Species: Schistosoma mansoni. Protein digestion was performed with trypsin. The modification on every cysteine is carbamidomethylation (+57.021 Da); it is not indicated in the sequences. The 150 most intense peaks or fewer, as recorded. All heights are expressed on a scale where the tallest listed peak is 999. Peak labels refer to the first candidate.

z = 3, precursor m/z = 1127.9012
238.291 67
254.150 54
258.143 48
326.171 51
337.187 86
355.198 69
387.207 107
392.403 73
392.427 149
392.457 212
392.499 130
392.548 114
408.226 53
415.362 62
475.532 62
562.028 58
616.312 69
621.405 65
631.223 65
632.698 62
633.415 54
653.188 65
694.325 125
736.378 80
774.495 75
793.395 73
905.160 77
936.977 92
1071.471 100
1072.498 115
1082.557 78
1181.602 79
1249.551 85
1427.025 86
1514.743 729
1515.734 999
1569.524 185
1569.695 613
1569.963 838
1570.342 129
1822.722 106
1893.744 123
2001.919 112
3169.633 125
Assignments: y2-H2O at 258.143 | b3 at 326.171 | y6 at 694.325 | y7 at 793.395 | y9 at 1071.471 | y13 at 1514.743 | y13 M+1 at 1515.734 | y18 at 2001.919
Peptide candidates:
1. DIPVGTALCIIVQDDSAVPAFKDYVTESTEK	uncertain
Observed mass: 3380.682 Da